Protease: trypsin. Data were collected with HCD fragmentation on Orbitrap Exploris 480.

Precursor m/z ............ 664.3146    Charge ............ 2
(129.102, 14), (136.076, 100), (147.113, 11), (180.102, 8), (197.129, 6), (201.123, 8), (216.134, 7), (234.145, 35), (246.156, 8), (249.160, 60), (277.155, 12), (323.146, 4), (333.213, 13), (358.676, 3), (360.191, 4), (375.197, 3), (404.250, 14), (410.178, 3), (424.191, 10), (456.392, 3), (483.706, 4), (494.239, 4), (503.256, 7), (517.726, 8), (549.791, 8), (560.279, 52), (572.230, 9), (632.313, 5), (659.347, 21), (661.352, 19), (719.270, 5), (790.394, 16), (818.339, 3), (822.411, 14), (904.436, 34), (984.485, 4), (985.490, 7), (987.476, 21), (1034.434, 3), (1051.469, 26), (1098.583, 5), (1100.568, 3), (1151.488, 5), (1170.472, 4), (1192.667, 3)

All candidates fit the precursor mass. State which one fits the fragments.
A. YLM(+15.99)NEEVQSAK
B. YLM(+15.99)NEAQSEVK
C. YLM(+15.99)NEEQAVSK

C fits best.

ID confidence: 0.99
Fragment annotation: 147.113 [y1 +K]; 234.145 [y2 +S]; 333.213 [y3 +V]; 404.250 [y4 +A]; 661.352 [y6 +EQ]; 790.394 [y7 +E]; 904.436 [y8 +N]; 1051.469 [y9 +M(+15.99)]; 277.155 [b2 +YL]; 424.191 [b3 +M(+15.99)]; 129.102 [y1-H2O]; 216.134 [y2-H2O]; 987.476 [y9-CH4SO]; 517.726 [y9-NH3^2]; 360.191 [b3-CH4SO]; 249.160 [a2]; 632.313 [prec-CH4SO^2]; 136.076 [immonium Y]